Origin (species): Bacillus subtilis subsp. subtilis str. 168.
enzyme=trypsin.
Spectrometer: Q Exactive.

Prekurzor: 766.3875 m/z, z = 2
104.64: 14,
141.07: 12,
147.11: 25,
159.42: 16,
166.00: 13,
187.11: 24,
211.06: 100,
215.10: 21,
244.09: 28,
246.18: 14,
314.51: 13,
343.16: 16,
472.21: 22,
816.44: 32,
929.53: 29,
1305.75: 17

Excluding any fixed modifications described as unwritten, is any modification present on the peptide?
The answer is no.

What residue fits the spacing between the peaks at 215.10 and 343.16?
The gap amounts to 128.06; the matching residue is glutamine (Q) at residue mass 128.06.

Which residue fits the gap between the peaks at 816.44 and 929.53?
Difference 113.09, in line with leucine or isoleucine (L/I) (residue mass 113.08).

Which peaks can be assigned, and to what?
147.11 (y1); 187.11 (a2); 215.10 (b2); 244.09 (internal DQ); 246.18 (y2); 343.16 (b3); 472.21 (b4); 816.44 (y7); 929.53 (y8)

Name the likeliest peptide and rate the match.
1. VDQEMLDQIDVVK [almost certain, 99%]

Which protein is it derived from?
PTS system trehalose-specific EIIBC component (treP, P39794), residues 41 to 53.